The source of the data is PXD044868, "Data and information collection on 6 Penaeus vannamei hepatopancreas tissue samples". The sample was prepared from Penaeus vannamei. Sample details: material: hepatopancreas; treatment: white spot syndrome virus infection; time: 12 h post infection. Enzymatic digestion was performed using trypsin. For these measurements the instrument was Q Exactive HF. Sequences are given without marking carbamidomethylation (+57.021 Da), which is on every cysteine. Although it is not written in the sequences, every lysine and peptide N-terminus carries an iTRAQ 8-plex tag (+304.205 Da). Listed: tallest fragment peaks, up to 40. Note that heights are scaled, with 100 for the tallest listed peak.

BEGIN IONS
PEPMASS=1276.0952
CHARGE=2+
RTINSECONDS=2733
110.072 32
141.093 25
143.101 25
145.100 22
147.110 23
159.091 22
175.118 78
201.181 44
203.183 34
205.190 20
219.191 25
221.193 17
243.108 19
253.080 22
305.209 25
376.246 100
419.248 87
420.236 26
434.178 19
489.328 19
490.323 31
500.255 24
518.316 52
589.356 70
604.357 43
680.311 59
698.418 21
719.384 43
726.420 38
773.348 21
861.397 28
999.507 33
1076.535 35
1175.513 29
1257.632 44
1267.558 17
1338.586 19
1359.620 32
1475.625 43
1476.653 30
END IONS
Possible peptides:
1) AIN[Deamidated]DLEDHYGQEWTFHDR: near certain
Modifications: deamidation on N3
Calculated mass: 2550.1718 Da
Mass error: +1.6 ppm
Share of listed intensity explained: 45%
Cleavages seen: 9 of 17
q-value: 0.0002
Measured neutral mass: 2550.176 Da
Order not fixed by the main ion series: L5-D7, G10-E12, W13-D17
Explained peaks: 175.118 [y1+], 861.397 [y6+], 1175.513 [y9+], 1338.586 [y10+], 1475.625 [y11+], 376.246 [b1+], 489.328 [b2+], 604.357 [b3+], 719.384 [b4+], 1076.535 [b7+], 1359.620 [b9-NH3+], 680.311 [b9-NH3++], 1267.558 [prec-NH3++], 110.072 [immonium H], 159.091 [immonium W], 305.209 [intact tag]